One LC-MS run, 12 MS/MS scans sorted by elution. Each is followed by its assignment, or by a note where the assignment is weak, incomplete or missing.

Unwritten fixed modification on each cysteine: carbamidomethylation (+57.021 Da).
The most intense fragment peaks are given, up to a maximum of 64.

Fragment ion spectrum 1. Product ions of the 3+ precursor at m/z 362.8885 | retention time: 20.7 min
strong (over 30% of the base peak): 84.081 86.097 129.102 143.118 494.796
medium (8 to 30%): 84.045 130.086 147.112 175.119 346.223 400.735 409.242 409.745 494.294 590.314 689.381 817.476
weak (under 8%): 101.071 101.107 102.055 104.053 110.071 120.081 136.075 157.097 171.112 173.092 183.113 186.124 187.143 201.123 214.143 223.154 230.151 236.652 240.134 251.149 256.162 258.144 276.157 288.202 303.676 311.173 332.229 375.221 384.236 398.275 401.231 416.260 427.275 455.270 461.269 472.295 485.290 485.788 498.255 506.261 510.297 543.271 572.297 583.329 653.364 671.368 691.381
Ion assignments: 147.112: y1 | 332.229: y3 | 461.269: y4 | 590.314: y5 | 689.381: y6 | 817.476: y7 | 409.242: y7++ | 494.294: y9++ | 157.097: b2 | 398.275: b4 | 130.086: y1-NH3 | 572.297: y5-H2O | 671.368: y6-H2O | 485.290: y9-H2O++ | 129.102: a2 | 143.118: internal-GI-CO | 171.112: internal-GI | 186.124: internal-GK | 84.045: immonium E-H2O | 84.081: immonium K-NH3 | 86.097: immonium L/I | 101.107: immonium K | 102.055: immonium E
Likeliest peptide: VGIKVEEGKK
Match confidence: firm
Backbone bonds with an ion: 8 of 9 | Precursor neutral mass: 1085.644 Da | Residues whose order the peaks leave open: G8-K9
Further peaks fit a co-eluting peptide: IRNAQMVEK/3 at m/z 363.53, with 276.157: y2 | 375.221: y3 | 384.236: b3 | 455.270: b4 | 506.261: y4 | 583.329: b5

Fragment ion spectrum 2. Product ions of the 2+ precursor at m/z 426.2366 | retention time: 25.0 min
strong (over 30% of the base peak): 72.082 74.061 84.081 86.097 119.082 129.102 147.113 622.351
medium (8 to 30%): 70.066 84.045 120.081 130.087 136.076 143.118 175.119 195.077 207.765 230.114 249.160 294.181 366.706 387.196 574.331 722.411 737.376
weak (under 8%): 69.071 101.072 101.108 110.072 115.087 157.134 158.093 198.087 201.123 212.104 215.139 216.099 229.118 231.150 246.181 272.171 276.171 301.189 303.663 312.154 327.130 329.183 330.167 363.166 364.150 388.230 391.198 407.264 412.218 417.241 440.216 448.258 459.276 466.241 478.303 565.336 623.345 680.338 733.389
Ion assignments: 147.113: y1 | 294.181: y2 | 407.264: y3 | 478.303: y4 | 565.336: y5 | 622.351: y6 | 230.114: b2 | 129.102: y1-H2O | 130.087: y1-NH3 | 276.171: y2-H2O | 733.389: y7-NH3 | 366.706: y7-H2O++ | 212.104: b2-H2O | 74.061: a1 | 198.087: internal-GSA-H2O | 216.099: internal-GSA | 329.183: internal-GSAI | 84.045: immonium Q-NH3 | 84.081: immonium K-NH3 | 86.097: immonium L/I | 101.072: immonium Q | 101.108: immonium K | 120.081: immonium F
Likeliest peptide: TQGSAIFK
Match confidence: firm
Backbone bonds with an ion: 6 of 7 | Precursor neutral mass: 850.459 Da | Residues whose order the peaks leave open: T1-Q2

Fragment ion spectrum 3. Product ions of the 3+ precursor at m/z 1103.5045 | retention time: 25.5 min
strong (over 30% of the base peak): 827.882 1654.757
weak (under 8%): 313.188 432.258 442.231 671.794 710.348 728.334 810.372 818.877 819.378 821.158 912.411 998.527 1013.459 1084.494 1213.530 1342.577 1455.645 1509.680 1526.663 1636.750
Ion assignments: 810.372: b7 | 1654.757: b14 | 827.882: b14++ | 1636.750: b14-H2O | 818.877: b14-H2O++ | 819.378: b14-NH3++ | 1342.577: b23-H2O++
Likeliest peptide: HEAGMRQLFERPSDM[Oxidation]VFPETDDPIDFGR
Match confidence: tentative
Competing matches: HEAGM[Oxidation]RQLFERPSDMVFPETDDPIDFGR (speculative)
Precursor neutral mass: 3307.492 Da

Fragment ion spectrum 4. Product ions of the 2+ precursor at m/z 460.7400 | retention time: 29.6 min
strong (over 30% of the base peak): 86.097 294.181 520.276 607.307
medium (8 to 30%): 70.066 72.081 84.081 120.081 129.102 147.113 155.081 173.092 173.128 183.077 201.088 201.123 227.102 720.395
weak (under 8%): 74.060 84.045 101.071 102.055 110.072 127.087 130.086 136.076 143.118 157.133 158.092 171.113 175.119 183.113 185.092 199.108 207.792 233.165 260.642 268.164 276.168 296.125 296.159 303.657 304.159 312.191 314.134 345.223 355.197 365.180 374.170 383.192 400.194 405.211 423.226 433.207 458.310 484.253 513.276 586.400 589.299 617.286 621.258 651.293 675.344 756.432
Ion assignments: 147.113: y1 | 294.181: y2 | 423.226: y3 | 520.276: y4 | 260.642: y4++ | 607.307: y5 | 304.159: y5++ | 720.395: y6 | 201.088: b2 | 129.102: y1-H2O | 130.086: y1-NH3 | 405.211: y3-H2O | 589.299: y5-H2O | 183.077: b2-H2O | 296.159: b3-H2O | 383.192: b4-H2O | 102.055: a1 | 173.092: a2 | 173.128: internal-LS-CO | 183.113: internal-LS-H2O | 185.092: internal-SP | 199.108: internal-PE-CO | 201.123: internal-LS | 227.102: internal-PE | 296.125: internal-SPE-H2O | 314.134: internal-SPE | 374.170: internal-PEF | 70.066: immonium P | 84.045: immonium E-H2O | 84.081: immonium K-NH3 | 86.097: immonium L/I | 120.081: immonium F
Likeliest peptide: EALSPEFK
Match confidence: firm
Backbone bonds with an ion: 6 of 7 | Precursor neutral mass: 919.465 Da | Residues whose order the peaks leave open: E1-A2
Further peaks fit a co-eluting peptide: RYGEDTAKIIGR/3 at m/z 460.25, with 175.119: y1 | 345.223: y3 | 458.310: y4 | 586.400: y5 | 621.258: b5

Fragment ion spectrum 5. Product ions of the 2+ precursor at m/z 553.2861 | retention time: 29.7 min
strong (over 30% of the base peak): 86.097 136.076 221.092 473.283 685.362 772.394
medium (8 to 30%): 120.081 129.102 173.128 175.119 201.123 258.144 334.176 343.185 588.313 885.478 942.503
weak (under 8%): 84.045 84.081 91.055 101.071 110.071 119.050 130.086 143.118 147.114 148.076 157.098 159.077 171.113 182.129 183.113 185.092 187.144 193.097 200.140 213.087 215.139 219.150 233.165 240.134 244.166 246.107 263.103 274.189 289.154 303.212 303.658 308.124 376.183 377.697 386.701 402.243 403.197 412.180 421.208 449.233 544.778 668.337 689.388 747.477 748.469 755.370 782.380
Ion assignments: 175.119: y1 | 274.189: y2 | 402.243: y3 | 473.283: y4 | 588.313: y5 | 685.362: y6 | 343.185: y6++ | 772.394: y7 | 386.701: y7++ | 885.478: y8 | 942.503: y9 | 221.092: b2 | 334.176: b3 | 421.208: b4 | 668.337: y6-NH3 | 755.370: y7-NH3 | 377.697: y7-H2O++ | 403.197: b4-H2O | 193.097: a2 | 143.118: internal-GL-CO | 157.098: internal-SP-CO | 171.113: internal-GL | 173.128: internal-LS-CO | 183.113: internal-LS-H2O | 185.092: internal-SP | 201.123: internal-LS | 213.087: internal-PD | 240.134: internal-GLS-H2O | 258.144: internal-GLS | 412.180: internal-PDAQ | 84.045: immonium Q-NH3 | 86.097: immonium L/I | 101.071: immonium Q | 136.076: immonium Y
Likeliest peptide: YGLSPDAQVR
Match confidence: firm
Backbone bonds with an ion: 9 of 9 | Precursor neutral mass: 1104.558 Da | Residues whose order the peaks leave open: none

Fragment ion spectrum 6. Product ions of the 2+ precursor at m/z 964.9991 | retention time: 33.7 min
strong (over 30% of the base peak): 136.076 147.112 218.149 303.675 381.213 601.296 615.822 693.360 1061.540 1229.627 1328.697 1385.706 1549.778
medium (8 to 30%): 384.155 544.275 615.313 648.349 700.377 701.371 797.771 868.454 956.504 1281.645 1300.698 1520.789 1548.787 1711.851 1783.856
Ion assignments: 147.112: y1 | 218.149: y2 | 381.213: y3 | 544.275: y4 | 601.296: y5 | 868.454: y8 | 1281.645: y13 | 648.349: b6 | 1061.540: b11 | 1229.627: b13 | 615.313: b13++ | 1328.697: b14 | 1385.706: b15 | 693.360: b15++ | 1548.787: b16 | 1711.851: b17 | 956.504: b10-H2O | 1300.698: a14 | 1520.789: a16 | 384.155: internal-GYY | 136.076: immonium Y
Likeliest peptide: LAYSGRPASASPAVGYYAK
Match confidence: good
Backbone bonds with an ion: 8 of 18 | Precursor neutral mass: 1927.984 Da | Residues whose order the peaks leave open: L1-R6, P7-S11, P12-A13

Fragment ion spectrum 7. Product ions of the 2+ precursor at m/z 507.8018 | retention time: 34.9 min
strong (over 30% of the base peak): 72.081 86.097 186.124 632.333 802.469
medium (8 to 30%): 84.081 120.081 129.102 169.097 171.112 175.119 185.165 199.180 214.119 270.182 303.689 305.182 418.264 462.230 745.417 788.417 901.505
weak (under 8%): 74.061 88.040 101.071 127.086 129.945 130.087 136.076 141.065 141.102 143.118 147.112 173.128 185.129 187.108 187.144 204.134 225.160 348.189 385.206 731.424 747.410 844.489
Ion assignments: 147.112: y1 | 204.134: y2 | 348.189: y4 | 462.230: y5 | 632.333: y7 | 745.417: y8 | 844.489: y9 | 901.505: y10 | 171.112: b2 | 270.182: b3 | 129.102: y1-H2O | 130.087: y1-NH3 | 186.124: y2-H2O | 187.108: y2-NH3 | 143.118: a2 | 72.081: immonium V | 84.081: immonium K-NH3 | 86.097: immonium L/I
Likeliest peptide: IGVLGLNGSGK
Match confidence: firm
Backbone bonds with an ion: 8 of 10 | Precursor neutral mass: 1013.589 Da | Residues whose order the peaks leave open: G5-L6, G8-S9
Further peaks fit a co-eluting peptide: NVAEAIISAK/2 at m/z 508.29, with 214.119: b2 | 305.182: y3 | 418.264: y4 | 731.424: y7 | 802.469: y8

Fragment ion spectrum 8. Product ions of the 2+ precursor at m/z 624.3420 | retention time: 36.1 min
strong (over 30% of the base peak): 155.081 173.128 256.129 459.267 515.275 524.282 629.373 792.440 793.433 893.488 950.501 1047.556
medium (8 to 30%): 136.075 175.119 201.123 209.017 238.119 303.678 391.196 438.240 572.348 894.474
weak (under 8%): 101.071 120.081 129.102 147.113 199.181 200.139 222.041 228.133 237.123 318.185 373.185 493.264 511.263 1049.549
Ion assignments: 175.119: y1 | 459.267: y4 | 572.348: y5 | 629.373: y6 | 792.440: y7 | 893.488: y8 | 950.501: y9 | 1047.556: y10 | 524.282: y10++ | 201.123: b2 | 515.275: y10-H2O++ | 173.128: a2 | 155.081: internal-PG | 200.139: internal-QV-CO | 228.133: internal-QV | 238.119: internal-PGT-H2O | 256.129: internal-PGT | 391.196: internal-YGIG | 101.071: immonium Q | 136.075: immonium Y
Likeliest peptide: SLPGTYGIGQVR
Match confidence: firm
Backbone bonds with an ion: 8 of 11 | Precursor neutral mass: 1246.669 Da | Residues whose order the peaks leave open: S1-L2, G9-V11

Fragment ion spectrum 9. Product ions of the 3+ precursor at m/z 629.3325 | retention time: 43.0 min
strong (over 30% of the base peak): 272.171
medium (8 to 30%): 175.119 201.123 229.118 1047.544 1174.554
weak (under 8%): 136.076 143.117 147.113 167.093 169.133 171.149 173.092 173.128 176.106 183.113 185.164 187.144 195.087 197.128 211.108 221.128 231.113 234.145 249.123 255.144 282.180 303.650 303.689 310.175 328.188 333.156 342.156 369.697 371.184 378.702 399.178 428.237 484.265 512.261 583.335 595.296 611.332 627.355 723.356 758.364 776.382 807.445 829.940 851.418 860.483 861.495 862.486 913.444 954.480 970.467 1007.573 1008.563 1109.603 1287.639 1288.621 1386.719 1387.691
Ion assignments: 175.119: y1 | 272.171: y2 | 851.418: y7 | 1047.544: y9 | 723.356: y13++ | 229.118: b2 | 328.188: b3 | 255.144: y2-NH3 | 211.108: b2-H2O | 310.175: b3-H2O | 627.355: b6-H2O | 201.123: a2 | 167.093: internal-GH-CO | 169.133: internal-PV-CO | 195.087: internal-GH | 197.128: internal-PV | 342.156: internal-FGH | 399.178: internal-GFGH | 136.076: immonium Y
Likeliest peptide: EVVIGFGHPVYTISDPR
Match confidence: good
Backbone bonds with an ion: 7 of 16 | Precursor neutral mass: 1884.976 Da | Residues whose order the peaks leave open: E1-V2, G5-H8, P9-V10, Y11-D15

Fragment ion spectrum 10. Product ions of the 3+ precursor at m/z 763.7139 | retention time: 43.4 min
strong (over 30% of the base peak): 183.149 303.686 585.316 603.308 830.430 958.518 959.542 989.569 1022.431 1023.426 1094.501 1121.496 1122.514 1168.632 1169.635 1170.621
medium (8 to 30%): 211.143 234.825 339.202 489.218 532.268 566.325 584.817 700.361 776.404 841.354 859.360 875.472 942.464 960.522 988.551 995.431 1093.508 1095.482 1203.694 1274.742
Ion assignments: 532.268: y5 | 603.308: y6 | 830.430: y8 | 1168.632: y11 | 584.817: y11++ | 859.360: b7 | 1022.431: b8 | 1121.496: b9 | 841.354: b7-H2O | 1093.508: a9 | 339.202: internal-PLQ | 566.325: internal-PLQNI
Likeliest peptide: ERWNDGTYVPLQNIAEGQAK
Match confidence: good
Backbone bonds with an ion: 6 of 19 | Precursor neutral mass: 2288.120 Da | Residues whose order the peaks leave open: E1-T7, P10-Q12, N13-I14, E16-K20

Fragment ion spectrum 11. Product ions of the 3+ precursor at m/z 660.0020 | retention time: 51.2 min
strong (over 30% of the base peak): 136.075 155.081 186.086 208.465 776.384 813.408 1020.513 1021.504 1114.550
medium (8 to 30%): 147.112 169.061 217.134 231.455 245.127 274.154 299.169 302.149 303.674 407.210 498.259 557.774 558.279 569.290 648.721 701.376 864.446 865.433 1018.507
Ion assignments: 147.112: y1 | 498.259: y4 | 569.290: y5 | 813.408: y7 | 407.210: y7++ | 1114.550: y10 | 557.774: y10++ | 701.376: b7 | 864.446: b8 | 1018.507: b10 | 155.081: internal-PG | 217.134: internal-FP-CO | 245.127: internal-FP | 302.149: internal-PGF | 136.075: immonium Y | 558.279: y10++ iso1
Likeliest peptide: SKDGSLLYPGFPFASYTK
Match confidence: good
Backbone bonds with an ion: 7 of 17 | Precursor neutral mass: 1976.984 Da | Residues whose order the peaks leave open: S1-L7, P9-G10, P12-F13, S15-T17

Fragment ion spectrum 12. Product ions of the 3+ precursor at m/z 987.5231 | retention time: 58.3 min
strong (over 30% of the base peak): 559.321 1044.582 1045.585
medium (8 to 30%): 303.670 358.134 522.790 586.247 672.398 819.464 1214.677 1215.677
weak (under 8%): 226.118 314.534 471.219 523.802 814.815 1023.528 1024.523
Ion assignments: 559.321: y5 | 672.398: y6 | 819.464: y7 | 1044.582: y9 | 522.790: y9++ | 1214.677: y11 | 358.134: b3 | 471.219: b4 | 586.247: b5 | 226.118: internal-PQ | 1045.585: y9 iso1 | 1215.677: y11 iso1
Likeliest peptide: DNQLDPTTVLGSYTGAIGIPQFLPSSIR
Match confidence: good
Backbone bonds with an ion: 8 of 27 | Precursor neutral mass: 2959.547 Da | Residues whose order the peaks leave open: D1-Q3, P6-I17, G18-I19, P20-Q21, P24-R28

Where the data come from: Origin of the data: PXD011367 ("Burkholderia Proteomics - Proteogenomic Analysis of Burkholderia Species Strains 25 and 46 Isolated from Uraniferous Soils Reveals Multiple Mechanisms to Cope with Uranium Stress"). This one is from Burkholderia sp. H5.7(2011). Recorded for this sample: strain: SRS-46; genome: SAMN08567954; material: cells; treatment: uranyl nitrate; dose: 1000 µM uranium; time: 1 day; medium: 4 M medium with 0.04% yeast extract. Proteolysis: trypsin. Mass spectrometer used: Q Exactive.